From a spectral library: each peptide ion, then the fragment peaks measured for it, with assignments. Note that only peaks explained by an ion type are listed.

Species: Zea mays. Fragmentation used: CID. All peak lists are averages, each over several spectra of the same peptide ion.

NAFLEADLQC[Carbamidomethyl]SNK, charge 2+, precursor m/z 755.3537
305.152,10.9% a_3+;316.122,13.1% b_3-NH3+;333.152,84.7% b_3+;348.185,10.6% y_3+;
446.231,33.8% b_4+;508.209,26.8% y_4+;575.276,35.2% b_5+;619.253,12.2% y_5-NH3+;
636.271,28.1% y_5+;646.312,12.7% b_6+;662.800,20.3% y_11++;746.339,16.3% precursor-H2O++;
746.825,15.7% precursor-NH3++;749.351,23.8% y_6+;761.332,17.0% b_7+;864.375,69.1% y_7+;
874.420,13.8% b_8+;935.414,100.0% y_8+;1046.434,10.3% y_9-H2O+;1064.455,94.9% y_9+;
1177.534,60.7% y_10+;1324.610,11.9% y_11+
Probability correct: 99%